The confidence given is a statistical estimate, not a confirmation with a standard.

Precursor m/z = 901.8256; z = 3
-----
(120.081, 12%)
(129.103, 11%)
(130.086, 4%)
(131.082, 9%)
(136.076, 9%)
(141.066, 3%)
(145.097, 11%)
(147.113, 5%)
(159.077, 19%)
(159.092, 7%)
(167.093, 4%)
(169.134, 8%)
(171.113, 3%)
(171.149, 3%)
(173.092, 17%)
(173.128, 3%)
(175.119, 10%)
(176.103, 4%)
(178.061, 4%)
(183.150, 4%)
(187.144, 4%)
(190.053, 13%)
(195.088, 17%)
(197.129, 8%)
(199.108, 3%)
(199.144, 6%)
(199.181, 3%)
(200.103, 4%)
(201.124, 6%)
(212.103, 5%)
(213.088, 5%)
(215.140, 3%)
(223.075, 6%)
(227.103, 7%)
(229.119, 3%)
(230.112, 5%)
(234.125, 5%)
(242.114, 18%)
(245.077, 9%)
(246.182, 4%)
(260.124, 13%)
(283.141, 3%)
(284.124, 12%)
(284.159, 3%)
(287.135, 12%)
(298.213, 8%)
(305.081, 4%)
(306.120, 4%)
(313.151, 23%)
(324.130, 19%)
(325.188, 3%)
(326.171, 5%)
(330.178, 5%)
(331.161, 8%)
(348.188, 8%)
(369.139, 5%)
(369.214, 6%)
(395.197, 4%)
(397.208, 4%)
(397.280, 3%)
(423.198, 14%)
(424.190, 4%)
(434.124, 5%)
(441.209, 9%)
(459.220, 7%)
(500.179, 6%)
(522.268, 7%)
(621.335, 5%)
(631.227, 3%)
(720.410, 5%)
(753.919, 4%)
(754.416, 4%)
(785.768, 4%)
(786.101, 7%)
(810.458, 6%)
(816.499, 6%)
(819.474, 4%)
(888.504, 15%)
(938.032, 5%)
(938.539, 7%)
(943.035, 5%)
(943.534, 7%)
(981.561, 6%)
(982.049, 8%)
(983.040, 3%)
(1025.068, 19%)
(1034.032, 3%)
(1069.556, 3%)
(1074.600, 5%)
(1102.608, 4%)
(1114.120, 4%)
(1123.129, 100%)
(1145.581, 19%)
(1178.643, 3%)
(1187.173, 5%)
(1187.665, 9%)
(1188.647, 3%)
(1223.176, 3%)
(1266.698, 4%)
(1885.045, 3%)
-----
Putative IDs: {"TASAQPVSSVGVLGLGTMGRGIAISFAR": "90%"}
Mods: none
Formula: C117H199N35O36S
Mass error: +0.4 ppm
Share of listed intensity explained: 45%
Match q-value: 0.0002
Precursor neutral mass: 2702.455 Da
Fragment matches:
| m/z | ion |
|---|---|
| 120.081 | imm F |
| 145.097 | a2 |
| 173.092 | b2 |
| 175.119 | y1 |
| 212.103 | internal-ASA-H2O |
| 230.112 | internal-ASA |
| 242.114 | b3-H2O |
| 260.124 | b3 |
| 284.159 | internal-PVS |
| 287.135 | internal-SAQ |
| 298.213 | internal-IAI |
| 313.151 | b4-H2O |
| 325.188 | internal-QPV |
| 331.161 | b4 |
| 441.209 | b5-H2O |
| 459.220 | b5 |
| 753.919 | y15(2+) |
| 754.416 | y15(2+) M+1 |
| 810.458 | y16(2+) |
| 888.504 | y18(2+) |
| 938.032 | y19(2+) |
| 938.539 | y19(2+) M+1 |
| 981.561 | y20(2+) |
| 1025.068 | y21(2+) |
| 1074.600 | y22(2+) |
| 1114.120 | y23-H2O(2+) |
| 1123.129 | y23(2+) |
| 1178.643 | y11 |
| 1187.173 | y24(2+) |
| 1187.665 | y24(2+) M+1 |

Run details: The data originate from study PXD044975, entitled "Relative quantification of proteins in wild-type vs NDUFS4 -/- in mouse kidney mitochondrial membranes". The material is from Mus musculus. Sample conditions: material: kidney mitochondrial membranes; genotype: wild type; health: healthy; time: age 4-5 weeks. The peptides result from digestion with trypsin. Instrument: Q Exactive HF, HCD.